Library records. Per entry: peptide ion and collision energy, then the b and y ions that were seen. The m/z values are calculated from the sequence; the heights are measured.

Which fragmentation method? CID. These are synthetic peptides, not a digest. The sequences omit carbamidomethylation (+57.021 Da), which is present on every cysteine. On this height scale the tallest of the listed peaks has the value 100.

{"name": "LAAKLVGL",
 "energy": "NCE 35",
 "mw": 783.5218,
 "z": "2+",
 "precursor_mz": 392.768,
 "ms2": {"132.102": [3, "y(1)"], "185.128": [35, "b(2)"], "189.123": [12, "y(2)"], "256.166": [2, "b(3)"], "288.192": [3, "y(3)"], "327.221": [1, "b(7)++"], "336.226": [1, "y(7)++"], "384.261": [4, "b(4)"], "401.276": [1, "y(4)"], "497.345": [3, "b(5)"], "529.371": [7, "y(5)"], "596.413": [22, "b(6)"], "600.408": [100, "y(6)"], "653.434": [8, "b(7)"], "671.445": [17, "y(7)"]}}

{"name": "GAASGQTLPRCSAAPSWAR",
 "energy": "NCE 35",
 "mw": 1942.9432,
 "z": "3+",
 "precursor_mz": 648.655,
 "ms2": {"287.135": [3, "b(4)"], "308.664": [4, "y(5)++"], "344.156": [5, "b(5)"], "432.235": [1, "y(3)"], "470.254": [1, "b(10)++"], "472.215": [3, "b(6)"], "503.232": [1, "y(9)++"], "519.267": [4, "y(4)"], "550.269": [3, "b(11)++"], "573.263": [6, "b(7)"], "581.283": [7, "y(10)++"], "593.785": [9, "b(12)++"], "616.320": [30, "y(5)"], "629.304": [100, "b(13)++"], "664.822": [13, "b(14)++"], "686.347": [32, "b(8)"], "687.357": [20, "y(6)"], "736.875": [40, "y(13)++"], "756.865": [1, "b(16)++"], "758.394": [5, "y(7)"], "783.400": [3, "b(9)"], "800.904": [17, "y(14)++"], "829.415": [38, "y(15)++"], "845.426": [3, "y(8)"], "849.904": [2, "b(17)++"], "872.931": [34, "y(16)++"], "885.423": [2, "b(18)++"], "908.450": [12, "y(17)++"], "939.501": [1, "b(10)"], "1005.457": [2, "y(9)"], "1328.638": [2, "b(14)"]}}

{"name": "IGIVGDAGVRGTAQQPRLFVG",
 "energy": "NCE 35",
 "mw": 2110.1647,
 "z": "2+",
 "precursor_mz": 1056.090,
 "ms2": {"688.414": [6, "y(6)"], "743.418": [2, "y(14)++"], "778.936": [100, "y(15)++"], "816.473": [2, "y(7)"], "836.450": [2, "y(16)++"], "838.963": [4, "b(17)++"], "914.495": [1, "y(18)++"], "938.542": [4, "b(10)"], "944.531": [2, "y(8)"], "969.039": [3, "b(19)++"], "971.037": [8, "y(19)++"], "995.563": [2, "b(11)"], "999.548": [1, "y(20)++"], "1015.568": [3, "y(9)"], "1018.574": [5, "b(20)++"], "1096.611": [1, "b(12)"], "1116.616": [2, "y(10)"], "1167.648": [1, "b(13)"], "1173.637": [10, "y(11)"], "1295.707": [3, "b(14)"], "1423.765": [7, "b(15)"]}}

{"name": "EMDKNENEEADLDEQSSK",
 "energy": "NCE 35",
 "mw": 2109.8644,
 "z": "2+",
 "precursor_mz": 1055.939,
 "ms2": {"321.177": [6, "y(3)"], "449.235": [11, "y(4)"], "504.212": [3, "b(4)"], "560.217": [17, "b(9)++"], "561.251": [3, "y(10)++"], "578.278": [53, "y(5)"], "618.255": [6, "b(5)"], "693.305": [36, "y(6)"], "747.298": [11, "b(6)"], "806.389": [100, "y(7)"], "861.341": [8, "b(7)"], "868.384": [83, "y(15)++"], "921.416": [53, "y(8)"], "925.898": [36, "y(16)++"], "939.371": [3, "b(16)++"], "982.887": [6, "b(17)++"], "990.383": [11, "b(8)"], "991.418": [36, "y(17)++"], "992.453": [72, "y(9)"], "1119.426": [14, "b(9)"], "1121.496": [53, "y(10)"], "1190.463": [11, "b(10)"], "1250.538": [25, "y(11)"], "1305.490": [44, "b(11)"], "1364.581": [50, "y(12)"], "1418.574": [14, "b(12)"], "1493.624": [25, "y(13)"], "1533.601": [33, "b(13)"], "1607.667": [39, "y(14)"], "1662.644": [8, "b(14)"], "1790.702": [3, "b(15)"]}}

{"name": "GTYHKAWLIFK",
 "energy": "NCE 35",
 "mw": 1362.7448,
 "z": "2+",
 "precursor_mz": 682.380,
 "ms2": {"294.181": [59, "y(2)"], "322.140": [5, "b(3)"], "389.237": [1, "y(6)++"], "407.265": [24, "y(3)"], "453.284": [3, "y(7)++"], "459.199": [32, "b(4)"], "479.251": [7, "b(8)++"], "520.349": [25, "y(4)"], "521.813": [63, "y(8)++"], "535.793": [19, "b(9)++"], "587.294": [51, "b(5)"], "603.345": [57, "y(9)++"], "609.327": [39, "b(10)++"], "653.869": [11, "y(10)++"], "658.331": [23, "b(6)"], "706.429": [32, "y(5)"], "777.466": [100, "y(6)"], "844.410": [20, "b(7)"], "905.561": [77, "y(7)"], "957.494": [32, "b(8)"], "1042.620": [29, "y(8)"], "1070.578": [87, "b(9)"], "1205.683": [3, "y(9)"], "1217.647": [27, "b(10)"]}}

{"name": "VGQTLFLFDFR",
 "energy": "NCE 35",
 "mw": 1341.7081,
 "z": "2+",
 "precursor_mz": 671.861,
 "ms2": {"285.156": [7, "b(3)"], "322.187": [23, "y(2)"], "386.203": [4, "b(4)"], "437.214": [15, "y(3)"], "499.287": [25, "b(5)"], "584.283": [40, "y(4)"], "593.816": [12, "y(9)++"], "622.327": [4, "y(10)++"], "646.356": [7, "b(6)"], "697.367": [30, "y(5)"], "759.440": [11, "b(7)"], "844.435": [100, "y(6)"], "906.508": [12, "b(8)"], "957.519": [15, "y(7)"], "1021.535": [21, "b(9)"], "1058.567": [15, "y(8)"], "1168.604": [3, "b(10)"], "1243.647": [2, "y(10)"]}}

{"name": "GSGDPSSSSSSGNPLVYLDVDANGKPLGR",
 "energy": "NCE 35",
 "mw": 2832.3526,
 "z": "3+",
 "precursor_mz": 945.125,
 "ms2": {"406.741": [7, "y(8)++"], "442.277": [21, "y(4)"], "501.194": [7, "b(6)"], "513.788": [3, "y(10)++"], "570.372": [7, "y(5)"], "571.302": [7, "y(11)++"], "588.226": [10, "b(7)"], "627.394": [7, "y(6)"], "675.258": [14, "b(8)"], "709.375": [24, "y(13)++"], "741.437": [3, "y(7)"], "758.910": [7, "y(14)++"], "762.290": [10, "b(9)"], "812.474": [10, "y(8)"], "815.452": [3, "y(15)++"], "849.322": [7, "b(10)"], "863.978": [31, "y(16)++"], "920.999": [17, "y(17)++"], "927.501": [28, "y(9)"], "936.354": [7, "b(11)"], "949.510": [7, "y(18)++"], "993.376": [48, "b(12)"], "1026.569": [10, "y(10)"], "1036.542": [72, "y(20)++"], "1080.058": [90, "y(21)++"], "1107.418": [10, "b(13)"], "1123.574": [97, "y(22)++"], "1141.596": [10, "y(11)"], "1167.090": [65, "y(23)++"], "1210.606": [34, "y(24)++"], "1254.680": [7, "y(12)"], "1259.133": [100, "y(25)++"], "1416.624": [7, "b(16)"], "1417.743": [14, "y(13)"]}}